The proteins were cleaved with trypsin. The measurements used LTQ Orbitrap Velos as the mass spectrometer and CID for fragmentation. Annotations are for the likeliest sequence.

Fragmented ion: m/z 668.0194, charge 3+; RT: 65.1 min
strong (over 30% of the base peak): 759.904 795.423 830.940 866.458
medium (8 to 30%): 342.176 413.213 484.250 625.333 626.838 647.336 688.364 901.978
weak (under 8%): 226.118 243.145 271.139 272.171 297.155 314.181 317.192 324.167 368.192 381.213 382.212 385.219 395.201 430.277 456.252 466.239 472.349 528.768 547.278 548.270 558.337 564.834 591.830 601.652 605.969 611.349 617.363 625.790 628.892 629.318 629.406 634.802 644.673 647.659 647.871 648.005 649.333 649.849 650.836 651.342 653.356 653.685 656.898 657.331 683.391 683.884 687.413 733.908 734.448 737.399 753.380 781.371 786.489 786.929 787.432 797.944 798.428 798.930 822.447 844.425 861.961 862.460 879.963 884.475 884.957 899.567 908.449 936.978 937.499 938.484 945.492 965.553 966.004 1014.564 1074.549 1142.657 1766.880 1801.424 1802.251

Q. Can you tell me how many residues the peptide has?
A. 20 residues.

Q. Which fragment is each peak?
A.
472.349  y4
734.448  y6
759.904  y13^2
795.423  y14^2
830.940  y15^2
866.458  y16^2
901.978  y17^2
601.652  y17^3
937.499  y18^2
625.333  y18^3
966.004  y19^2
271.139  b4
342.176  b5
413.213  b6
484.250  b7
634.802  b14^2
324.167  b5-18
395.201  b6-18
466.239  b7-18
243.145  a4
314.181  a5
385.219  a6
456.252  a7

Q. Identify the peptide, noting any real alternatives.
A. AGAAAAAPAEEKTEFDVILK
Posterior probability: 99%